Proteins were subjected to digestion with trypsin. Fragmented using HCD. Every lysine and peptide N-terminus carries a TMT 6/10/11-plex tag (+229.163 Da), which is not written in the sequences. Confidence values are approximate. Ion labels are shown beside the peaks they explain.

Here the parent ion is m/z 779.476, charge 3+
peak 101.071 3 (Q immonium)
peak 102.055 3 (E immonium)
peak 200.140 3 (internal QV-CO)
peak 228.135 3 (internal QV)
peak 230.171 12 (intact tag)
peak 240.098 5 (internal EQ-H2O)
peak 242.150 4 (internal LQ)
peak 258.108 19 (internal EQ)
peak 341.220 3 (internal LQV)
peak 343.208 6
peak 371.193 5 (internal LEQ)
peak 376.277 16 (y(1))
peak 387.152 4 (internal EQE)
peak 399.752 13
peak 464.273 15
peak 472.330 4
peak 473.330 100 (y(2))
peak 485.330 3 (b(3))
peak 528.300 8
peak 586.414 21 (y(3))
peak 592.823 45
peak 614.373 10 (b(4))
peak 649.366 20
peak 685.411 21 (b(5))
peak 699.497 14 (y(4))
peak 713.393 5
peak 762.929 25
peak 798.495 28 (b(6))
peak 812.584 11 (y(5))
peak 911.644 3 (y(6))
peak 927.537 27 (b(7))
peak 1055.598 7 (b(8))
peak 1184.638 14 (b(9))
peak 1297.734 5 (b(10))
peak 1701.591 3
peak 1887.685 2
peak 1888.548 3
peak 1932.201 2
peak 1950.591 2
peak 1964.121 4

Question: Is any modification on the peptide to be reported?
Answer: No modifications to list.

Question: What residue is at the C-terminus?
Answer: Lysine (K)

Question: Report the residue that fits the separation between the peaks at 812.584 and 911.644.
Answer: The spacing of 99.060 matches valine (V), whose residue mass is 99.068.

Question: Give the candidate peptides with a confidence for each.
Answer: AAIEALEQELQVLLLPK
Reliability: 90%

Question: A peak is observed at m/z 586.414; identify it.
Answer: m/z 586.414 is y(3): the last 3 residues (LPK), charge 1+.

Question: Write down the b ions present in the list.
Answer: b3, b4, b5, b6, b7, b8, b9 and b10.

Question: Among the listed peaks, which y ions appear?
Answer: y1, y2, y3, y4, y5 and y6.

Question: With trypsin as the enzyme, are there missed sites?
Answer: Zero.